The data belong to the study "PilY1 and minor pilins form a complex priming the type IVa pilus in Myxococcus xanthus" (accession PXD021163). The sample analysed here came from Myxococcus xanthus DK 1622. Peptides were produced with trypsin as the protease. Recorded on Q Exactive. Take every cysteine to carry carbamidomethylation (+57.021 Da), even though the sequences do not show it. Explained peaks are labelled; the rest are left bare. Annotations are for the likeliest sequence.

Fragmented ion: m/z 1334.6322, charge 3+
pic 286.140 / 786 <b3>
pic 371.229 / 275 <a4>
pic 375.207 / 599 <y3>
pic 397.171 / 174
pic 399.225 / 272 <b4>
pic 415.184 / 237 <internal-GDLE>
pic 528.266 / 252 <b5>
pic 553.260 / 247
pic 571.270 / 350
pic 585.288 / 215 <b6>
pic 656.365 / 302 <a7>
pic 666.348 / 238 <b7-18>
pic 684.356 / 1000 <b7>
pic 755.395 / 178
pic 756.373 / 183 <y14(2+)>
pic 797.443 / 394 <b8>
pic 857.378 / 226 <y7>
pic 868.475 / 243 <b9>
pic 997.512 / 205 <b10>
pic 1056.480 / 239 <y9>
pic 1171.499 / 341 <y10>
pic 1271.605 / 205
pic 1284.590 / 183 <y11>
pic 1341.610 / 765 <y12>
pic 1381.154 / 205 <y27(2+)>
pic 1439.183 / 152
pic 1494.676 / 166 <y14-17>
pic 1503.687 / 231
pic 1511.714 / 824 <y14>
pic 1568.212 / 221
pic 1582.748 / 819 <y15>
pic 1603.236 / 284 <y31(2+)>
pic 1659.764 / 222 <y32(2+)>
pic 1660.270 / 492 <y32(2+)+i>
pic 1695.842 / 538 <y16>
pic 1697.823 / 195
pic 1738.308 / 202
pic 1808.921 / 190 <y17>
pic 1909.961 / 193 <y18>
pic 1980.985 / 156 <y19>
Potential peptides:
* LGDLEGVIAEEDGYSAESDAATLLAGLGIDQASHEEPMK [firm, 99%]
Modified residues: none; Chemical formula: C170H269N43O66S; Explained intensity: 84%; Cleavages seen: 21 of 38; From protein: Probable ATP-binding protein YbiT (MXAN_4586, Q1D3L9); Species: Myxococcus xanthus; Order not shown by the fragments: L1-D3, E11-D12, G13-A20, G26-L27, Q31-A32, S33-E36, P37-K39